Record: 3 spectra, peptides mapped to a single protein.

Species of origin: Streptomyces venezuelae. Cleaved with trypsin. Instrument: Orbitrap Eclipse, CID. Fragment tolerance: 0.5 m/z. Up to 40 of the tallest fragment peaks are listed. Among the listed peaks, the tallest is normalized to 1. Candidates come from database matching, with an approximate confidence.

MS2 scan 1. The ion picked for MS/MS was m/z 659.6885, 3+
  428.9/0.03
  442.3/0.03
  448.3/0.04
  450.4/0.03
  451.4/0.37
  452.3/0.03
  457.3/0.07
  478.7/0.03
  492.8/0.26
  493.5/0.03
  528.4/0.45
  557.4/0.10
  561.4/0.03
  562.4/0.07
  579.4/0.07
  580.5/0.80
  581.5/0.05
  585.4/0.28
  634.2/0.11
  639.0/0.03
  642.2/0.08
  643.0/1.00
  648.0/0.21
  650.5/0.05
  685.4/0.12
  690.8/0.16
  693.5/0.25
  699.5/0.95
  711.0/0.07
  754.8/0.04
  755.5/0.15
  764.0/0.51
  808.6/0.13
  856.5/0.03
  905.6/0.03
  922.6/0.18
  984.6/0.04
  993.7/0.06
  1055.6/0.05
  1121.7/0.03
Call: (tmtpro)-HDPTTGAANDIEK(tmtpro) [confident]
Labelled peaks: 643.0 is b(10)++ | 699.5 is b(11)++ | 580.5 is y(2) | 764.0 is b(12)++ | 528.4 is b(8)++ | 451.4 is y(1) | 585.4 is b(9)++ | 492.8 is b(7)++ | 693.5 is y(3) | 922.6 is y(5) | 690.8 is b(11)-H2O++ or b(11)-NH3++ | 808.6 is y(4) | 634.2 is b(10)-H2O++ or b(10)-NH3++ | 557.4 is b(2) | 711.0 is y(11)++ | 562.4 is y(2)-H2O | 457.3 is b(6)++ | 993.7 is y(6) | 581.5 is y(2) M+1 | 1055.6 is b(8) | 448.3 is b(6)-H2O++ | 984.6 is b(7) | 856.5 is b(5) | 428.9 is b(5)++ | 442.3 is b(1) | 452.3 is y(1) M+1 | 905.6 is y(5)-NH3 | 1121.7 is y(8) | 561.4 is y(8)++

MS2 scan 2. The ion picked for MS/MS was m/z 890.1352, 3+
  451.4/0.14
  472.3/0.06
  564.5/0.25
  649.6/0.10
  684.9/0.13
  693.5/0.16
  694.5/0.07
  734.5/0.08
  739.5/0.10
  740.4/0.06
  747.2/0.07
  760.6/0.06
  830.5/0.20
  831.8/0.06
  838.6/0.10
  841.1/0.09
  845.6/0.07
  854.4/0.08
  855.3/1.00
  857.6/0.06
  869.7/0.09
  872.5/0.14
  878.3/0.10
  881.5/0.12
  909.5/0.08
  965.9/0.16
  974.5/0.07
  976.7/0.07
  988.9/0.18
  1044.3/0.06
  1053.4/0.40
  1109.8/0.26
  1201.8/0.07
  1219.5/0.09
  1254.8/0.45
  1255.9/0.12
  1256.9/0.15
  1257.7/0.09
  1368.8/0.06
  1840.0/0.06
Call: (tmtpro)-TFADVAGSDEAVEELHEIK(tmtpro) [confident]
Labelled peaks: 1053.4 is b(17)++ or b(8) | 1109.8 is b(18)++ | 564.5 is y(2) | 830.5 is y(4) | 988.9 is b(16)++ | 693.5 is y(3) | 965.9 is y(15)++ | 451.4 is y(1) | 684.9 is b(11)++ | 881.5 is a(6) | 838.6 is b(5) | 739.5 is b(4) | 649.6 is b(10)++ | 909.5 is b(6) | 854.4 is b(14)-H2O++ | 734.5 is b(12)++ | 694.5 is y(3) M+1 | 1201.8 is y(7) | 472.3 is y(5)++ | 740.4 is b(4) M+1 | 1044.3 is b(17)-H2O++ | 1368.8 is b(11)

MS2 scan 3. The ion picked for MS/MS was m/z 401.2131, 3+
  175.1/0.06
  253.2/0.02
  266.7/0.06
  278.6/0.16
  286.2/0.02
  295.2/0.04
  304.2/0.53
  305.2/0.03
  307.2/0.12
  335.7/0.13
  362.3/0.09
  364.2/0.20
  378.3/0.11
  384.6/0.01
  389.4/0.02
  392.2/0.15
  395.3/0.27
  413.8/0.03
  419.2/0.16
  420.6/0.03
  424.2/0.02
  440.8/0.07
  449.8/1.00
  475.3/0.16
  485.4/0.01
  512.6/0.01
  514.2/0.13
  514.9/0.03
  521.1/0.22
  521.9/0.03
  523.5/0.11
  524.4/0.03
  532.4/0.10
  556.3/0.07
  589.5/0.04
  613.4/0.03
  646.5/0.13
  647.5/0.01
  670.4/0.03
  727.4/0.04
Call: (tmtpro)-GLGGGHDER [confident]
Labelled peaks: 449.8 is b(7)++ | 304.2 is y(2) | 395.3 is precursor-H2O+++ | 364.2 is y(7)++ | 475.3 is b(2) | 278.6 is y(4)++ | 419.2 is y(3) | 392.2 is b(6)++ | 646.5 is b(5) | 335.7 is y(6)++ | 514.2 is b(8)++ | 307.2 is y(5)++ | 532.4 is b(3) | 362.3 is b(1) | 440.8 is b(7)-H2O++ | 556.3 is y(4) | 175.1 is y(1) | 727.4 is y(7) | 295.2 is b(4)++ | 589.5 is b(4) | 613.4 is y(5) | 670.4 is y(6) | 647.5 is b(5) M+1

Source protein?
ATP-dependent zinc metalloprotease FtsH (ftsH, A0A5P2D8G9).

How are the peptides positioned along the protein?
TFADVAGSDEAVEELHEIK (171-189), GLGGGHDER (284-292), HDPTTGAANDIEK (502-514).

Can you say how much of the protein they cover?
The covered part amounts to 41 of 675 residues (6%).